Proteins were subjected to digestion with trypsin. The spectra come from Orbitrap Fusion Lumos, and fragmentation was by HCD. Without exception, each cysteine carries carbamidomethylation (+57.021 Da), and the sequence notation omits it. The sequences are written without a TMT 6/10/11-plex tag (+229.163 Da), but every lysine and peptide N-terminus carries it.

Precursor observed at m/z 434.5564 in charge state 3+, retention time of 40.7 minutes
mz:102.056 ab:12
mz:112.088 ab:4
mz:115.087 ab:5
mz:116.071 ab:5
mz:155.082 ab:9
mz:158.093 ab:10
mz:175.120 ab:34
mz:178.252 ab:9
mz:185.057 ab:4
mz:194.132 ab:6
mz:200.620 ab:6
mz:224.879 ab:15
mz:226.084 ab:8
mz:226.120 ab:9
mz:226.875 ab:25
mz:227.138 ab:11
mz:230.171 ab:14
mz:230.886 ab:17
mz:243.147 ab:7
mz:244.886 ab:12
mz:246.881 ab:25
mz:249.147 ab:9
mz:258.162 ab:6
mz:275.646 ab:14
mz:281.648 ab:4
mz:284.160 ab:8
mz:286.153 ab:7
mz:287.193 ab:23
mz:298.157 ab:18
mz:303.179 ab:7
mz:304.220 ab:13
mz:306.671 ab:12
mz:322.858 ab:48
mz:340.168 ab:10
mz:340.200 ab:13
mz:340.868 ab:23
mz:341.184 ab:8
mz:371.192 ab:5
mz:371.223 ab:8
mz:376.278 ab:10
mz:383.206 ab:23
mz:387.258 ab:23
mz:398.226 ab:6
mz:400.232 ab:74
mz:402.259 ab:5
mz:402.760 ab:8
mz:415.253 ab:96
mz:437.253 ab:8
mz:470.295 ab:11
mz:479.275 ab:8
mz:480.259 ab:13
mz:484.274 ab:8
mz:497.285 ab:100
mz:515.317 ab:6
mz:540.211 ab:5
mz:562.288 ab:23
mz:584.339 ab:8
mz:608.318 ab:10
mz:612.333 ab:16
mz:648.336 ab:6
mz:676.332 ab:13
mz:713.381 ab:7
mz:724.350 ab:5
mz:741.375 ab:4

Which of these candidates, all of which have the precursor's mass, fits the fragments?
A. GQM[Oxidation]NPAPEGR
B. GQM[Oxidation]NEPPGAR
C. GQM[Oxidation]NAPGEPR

Select B (GQM[Oxidation]NEPPGAR). The matched b and y ions number 5 for A, 10 for B and 5 for C.

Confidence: 0.99
Matched peaks:
- 102.06: E immonium
- 112.09: R-NH3 immonium
- 155.08: int(PG)
- 158.09: y1-NH3
- 175.12: y1
- 200.62: y4++
- 226.12: int(PGA)
- 230.17: intact tag
- 249.15: y5++
- 286.15: y3-NH3
- 287.19: b1
- 303.18: y3
- 383.21: y4-NH3
- 387.26: a2
- 398.23: b2-NH3
- 400.23: y4
- 415.25: b2
- 480.26: y5-NH3
- 497.29: y5
- 562.29: b3
- 608.32: y6-H2O
- 612.33: b4-CH4SO
- 648.34: a4
- 676.33: b4
- 741.38: b5-CH4SO